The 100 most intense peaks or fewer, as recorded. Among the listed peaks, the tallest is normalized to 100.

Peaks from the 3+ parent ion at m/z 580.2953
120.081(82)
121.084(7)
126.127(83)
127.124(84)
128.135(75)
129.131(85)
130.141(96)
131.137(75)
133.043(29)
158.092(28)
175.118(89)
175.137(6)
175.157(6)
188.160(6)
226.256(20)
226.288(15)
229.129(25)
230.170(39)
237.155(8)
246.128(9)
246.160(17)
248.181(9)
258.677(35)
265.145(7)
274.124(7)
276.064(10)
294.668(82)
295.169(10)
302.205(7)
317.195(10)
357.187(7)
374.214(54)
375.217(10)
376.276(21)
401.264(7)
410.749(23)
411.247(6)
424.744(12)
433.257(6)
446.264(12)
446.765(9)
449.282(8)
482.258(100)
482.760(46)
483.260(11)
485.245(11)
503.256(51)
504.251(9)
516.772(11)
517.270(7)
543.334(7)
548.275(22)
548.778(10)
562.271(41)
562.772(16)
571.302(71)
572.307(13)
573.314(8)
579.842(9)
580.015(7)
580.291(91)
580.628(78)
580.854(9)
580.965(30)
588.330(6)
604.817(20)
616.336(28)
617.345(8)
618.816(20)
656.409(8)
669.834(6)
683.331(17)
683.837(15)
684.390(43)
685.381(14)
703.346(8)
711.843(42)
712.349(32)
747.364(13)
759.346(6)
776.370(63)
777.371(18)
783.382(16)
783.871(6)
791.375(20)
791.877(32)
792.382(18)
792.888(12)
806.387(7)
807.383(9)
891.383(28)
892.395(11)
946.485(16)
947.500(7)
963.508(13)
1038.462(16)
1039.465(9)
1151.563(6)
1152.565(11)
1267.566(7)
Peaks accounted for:
m/z 175.118: y1 +R
m/z 246.160: y2 +A
m/z 317.195: y3 +A
m/z 374.214: y4 +G
m/z 503.256: y5 +E
m/z 616.336: y6 +L
m/z 776.370: y7 +C[+57.0215]
m/z 891.383: y8 +D
m/z 1038.462: y9 +F
m/z 1151.563: y10 +I
m/z 237.155: b2++ +[+229.1629]-SR
m/z 588.330: b3 +D
m/z 294.668: b3++
m/z 424.744: b5++ +IF
m/z 963.508: b6 +D
m/z 482.258: b6++
m/z 562.271: b7++ +C[+57.0215]
m/z 618.816: b8++ +L
m/z 683.331: b9++ +E
m/z 711.843: b10++ +G
m/z 747.364: b11++ +A
m/z 158.092: y1-NH3
m/z 229.129: y2-NH3
m/z 357.187: y4-NH3
m/z 485.245: y5-H2O
m/z 759.346: y7-NH3
m/z 571.302: b3-NH3
m/z 684.390: b4-NH3
m/z 946.485: b6-NH3
m/z 580.291: precursor+++
m/z 246.128: int C[+57.0215]L-CO
m/z 274.124: int C[+57.0215]L
m/z 276.064: int DC[+57.0215]
m/z 120.081: immonium F
m/z 133.043: immonium C(cam)
m/z 230.170: cleaved tag
m/z 126.127: tag reporter
m/z 127.124: tag reporter
m/z 128.135: tag reporter
m/z 129.131: tag reporter
m/z 130.141: tag reporter
m/z 131.137: tag reporter
m/z 121.084: immonium F iso1
m/z 295.169: b3++ iso1
m/z 375.217: y4 iso1
m/z 482.760: b6++ iso1
m/z 483.260: b6++ iso2
m/z 562.772: b7++ iso1
m/z 572.307: b3-NH3 iso1
m/z 573.314: b3-NH3 iso2
m/z 580.628: precursor+++ iso1
m/z 580.965: precursor+++ iso2
m/z 617.345: y6 iso1
m/z 683.837: b9++ iso1
m/z 712.349: b10++ iso1
m/z 777.371: y7 iso1
m/z 1039.465: y9 iso1
Candidates, best first:
1. [+229.1629]-SRDIFDC[+57.0215]LEGAAR (confident)
Modifications: a TMT 6/10/11-plex tag on the N-terminus and carbamidomethylation on C7 | Molecular formula: C70[13C]4H120N21[15N]O24S | Precursor error: -1.7 ppm | Share of listed intensity explained: 80% | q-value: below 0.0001 | Protein: U5 small nuclear ribonucleoprotein TSSC4 (TSSC4, Q9Y5U2) | Residues: 93-105 | Taxon: Homo sapiens

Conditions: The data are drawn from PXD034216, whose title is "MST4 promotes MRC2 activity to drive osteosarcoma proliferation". The sample was taken from Homo sapiens. Conditions of this sample: strain: SaOS-2; material: osteosarcoma cells; tmt mix: MST4 overexpression and empty vector control, three replicates each. Protease for the digest: trypsin. Recorded with HCD fragmentation (instrument: Orbitrap Fusion).